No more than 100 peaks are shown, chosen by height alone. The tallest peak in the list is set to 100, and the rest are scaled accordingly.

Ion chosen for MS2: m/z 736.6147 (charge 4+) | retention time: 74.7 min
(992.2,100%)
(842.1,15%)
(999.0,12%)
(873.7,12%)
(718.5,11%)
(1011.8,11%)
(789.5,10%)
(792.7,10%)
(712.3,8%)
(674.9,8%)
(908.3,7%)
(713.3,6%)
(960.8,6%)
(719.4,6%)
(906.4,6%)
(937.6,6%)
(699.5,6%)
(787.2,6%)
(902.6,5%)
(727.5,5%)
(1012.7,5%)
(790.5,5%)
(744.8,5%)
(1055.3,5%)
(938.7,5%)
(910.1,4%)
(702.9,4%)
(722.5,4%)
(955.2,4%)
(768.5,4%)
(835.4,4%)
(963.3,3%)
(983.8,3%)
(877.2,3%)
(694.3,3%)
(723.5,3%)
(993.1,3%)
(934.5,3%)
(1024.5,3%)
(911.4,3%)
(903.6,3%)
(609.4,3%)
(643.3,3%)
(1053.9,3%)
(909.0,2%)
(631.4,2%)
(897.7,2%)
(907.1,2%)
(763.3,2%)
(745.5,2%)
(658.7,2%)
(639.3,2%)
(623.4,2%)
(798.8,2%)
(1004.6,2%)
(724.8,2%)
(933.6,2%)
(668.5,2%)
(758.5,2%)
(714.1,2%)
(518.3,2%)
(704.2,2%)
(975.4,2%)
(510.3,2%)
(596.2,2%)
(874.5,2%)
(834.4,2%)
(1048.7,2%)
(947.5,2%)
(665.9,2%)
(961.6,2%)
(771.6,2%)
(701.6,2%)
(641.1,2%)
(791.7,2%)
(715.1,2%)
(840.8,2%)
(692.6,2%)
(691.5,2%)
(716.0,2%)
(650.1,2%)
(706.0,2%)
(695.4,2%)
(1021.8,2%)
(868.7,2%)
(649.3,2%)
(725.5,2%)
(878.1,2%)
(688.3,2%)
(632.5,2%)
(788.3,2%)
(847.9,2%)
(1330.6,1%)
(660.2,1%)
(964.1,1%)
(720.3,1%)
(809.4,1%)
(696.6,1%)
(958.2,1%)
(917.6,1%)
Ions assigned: y5 518.3; b6-H2O 623.4; y6 631.4; b7 712.3; y7 718.5; y7 iso1 719.4; y15++ 758.5; y8 789.5; y8 iso1 790.5; y9 902.6; y9 iso1 903.6; b10 937.6; b11 1024.5
ID: AAYTSFAPGASPSYGAEQN[Deamidated]GLLASLNSVAK
Assignment confidence: 80%

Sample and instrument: Sample conditions: medium: YCFA medium. Proteins were digested with trypsin. Precursors were fragmented using CID. Low-resolution MS/MS; allow 0.5 m/z on fragment masses.